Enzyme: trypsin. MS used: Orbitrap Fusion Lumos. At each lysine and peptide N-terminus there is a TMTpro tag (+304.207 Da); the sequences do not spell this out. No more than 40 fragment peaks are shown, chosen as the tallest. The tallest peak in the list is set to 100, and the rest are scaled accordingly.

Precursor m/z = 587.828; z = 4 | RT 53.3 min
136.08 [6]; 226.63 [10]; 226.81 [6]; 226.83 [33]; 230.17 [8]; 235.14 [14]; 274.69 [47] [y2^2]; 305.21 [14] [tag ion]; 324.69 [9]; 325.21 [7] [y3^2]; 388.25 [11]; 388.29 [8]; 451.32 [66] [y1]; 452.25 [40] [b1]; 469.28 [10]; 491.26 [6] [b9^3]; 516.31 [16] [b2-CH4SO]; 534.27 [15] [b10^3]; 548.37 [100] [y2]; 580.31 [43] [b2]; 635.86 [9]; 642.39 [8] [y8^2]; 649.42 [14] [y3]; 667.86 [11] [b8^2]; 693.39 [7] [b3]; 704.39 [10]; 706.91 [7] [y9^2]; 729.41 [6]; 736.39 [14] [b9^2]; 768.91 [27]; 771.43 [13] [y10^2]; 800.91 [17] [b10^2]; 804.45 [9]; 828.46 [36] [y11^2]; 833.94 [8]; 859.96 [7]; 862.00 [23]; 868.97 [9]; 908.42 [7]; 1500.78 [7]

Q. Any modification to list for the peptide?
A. Yes, this peptide has oxidation on M1.

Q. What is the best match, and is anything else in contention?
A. M[Oxidation]QLNEELRHEVTPK
Assignment confidence: very strong

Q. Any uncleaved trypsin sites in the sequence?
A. Count: 1. Location: after R8.